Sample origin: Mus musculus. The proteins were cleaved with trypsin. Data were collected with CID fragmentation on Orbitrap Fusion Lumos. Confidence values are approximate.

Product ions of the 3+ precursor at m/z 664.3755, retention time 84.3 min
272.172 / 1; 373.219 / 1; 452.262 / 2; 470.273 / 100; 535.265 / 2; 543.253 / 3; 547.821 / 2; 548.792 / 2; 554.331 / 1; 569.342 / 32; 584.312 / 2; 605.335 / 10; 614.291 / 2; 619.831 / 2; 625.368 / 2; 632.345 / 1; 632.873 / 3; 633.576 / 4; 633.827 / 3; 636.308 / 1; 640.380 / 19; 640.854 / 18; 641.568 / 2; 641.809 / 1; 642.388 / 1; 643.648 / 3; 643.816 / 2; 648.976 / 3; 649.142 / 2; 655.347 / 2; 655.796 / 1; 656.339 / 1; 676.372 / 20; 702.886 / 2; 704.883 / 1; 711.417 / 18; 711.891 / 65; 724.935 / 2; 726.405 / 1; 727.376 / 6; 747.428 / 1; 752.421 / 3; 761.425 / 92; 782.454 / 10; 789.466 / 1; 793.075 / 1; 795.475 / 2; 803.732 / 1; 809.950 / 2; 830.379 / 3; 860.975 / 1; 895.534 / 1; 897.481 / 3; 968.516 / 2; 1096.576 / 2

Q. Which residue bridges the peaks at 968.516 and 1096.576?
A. Here the gap is 128.060, a match for glutamine (Q) with its residue mass of 128.059.

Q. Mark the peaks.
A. y2 (272.172); y3 (373.219); y4-H2O (452.262); y4 (470.273); b6 (543.253); y11(2+) (547.821); y5 (569.342); b7 (614.291); y13(2+) (632.873); y6 (640.380); y7 (711.417); y15(2+) (724.935); b8 (727.376); y8 (782.454); y9 (895.534); b10 (897.481); b11 (968.516); b12 (1096.576)

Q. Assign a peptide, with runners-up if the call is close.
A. GSAQAQALGLAQLAAAVPTPR
ID confidence: 0.99

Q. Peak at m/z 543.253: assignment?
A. mz=543.253; ion=b6; description=the first 6 residues (GSAQAQ), charge 1+